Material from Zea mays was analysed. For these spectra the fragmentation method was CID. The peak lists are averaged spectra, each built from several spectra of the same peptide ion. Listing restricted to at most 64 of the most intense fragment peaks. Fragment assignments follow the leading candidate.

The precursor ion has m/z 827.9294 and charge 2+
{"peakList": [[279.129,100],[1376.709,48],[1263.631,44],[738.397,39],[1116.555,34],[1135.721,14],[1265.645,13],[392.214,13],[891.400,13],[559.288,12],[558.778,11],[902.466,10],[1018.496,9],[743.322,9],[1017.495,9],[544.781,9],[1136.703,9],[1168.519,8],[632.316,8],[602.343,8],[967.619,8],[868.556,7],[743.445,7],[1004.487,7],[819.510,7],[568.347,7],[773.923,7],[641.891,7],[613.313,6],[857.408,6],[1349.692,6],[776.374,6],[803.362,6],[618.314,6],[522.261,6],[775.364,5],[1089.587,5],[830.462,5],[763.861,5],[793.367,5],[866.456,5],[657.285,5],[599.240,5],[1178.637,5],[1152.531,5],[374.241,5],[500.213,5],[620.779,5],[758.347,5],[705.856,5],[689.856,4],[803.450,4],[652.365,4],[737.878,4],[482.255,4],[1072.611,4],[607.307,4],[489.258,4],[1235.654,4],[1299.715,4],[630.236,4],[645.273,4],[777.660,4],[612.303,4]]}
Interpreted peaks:
m/z 279.13: y2 +PY
m/z 392.21: y3 +L
m/z 1168.52: y9
m/z 374.24: b3 +LFI
m/z 602.34: b5 +LD
m/z 902.47: b7 +YH
m/z 1017.50: b8 +D
m/z 1116.56: b9 +V
m/z 558.78: b9++
m/z 1263.63: b10 +F
m/z 632.32: b10++
m/z 1376.71: b11 +L
m/z 489.26: internal FILD
m/z 559.29: b9++ isotope
m/z 1018.50: b8 isotope
Peptide candidates:
* LFILDYHDVFLPY (near certain)
PTMs: none | Explained intensity: 50% | Residues whose order the peaks leave open: L1-I3, Y6-H7, P12-Y13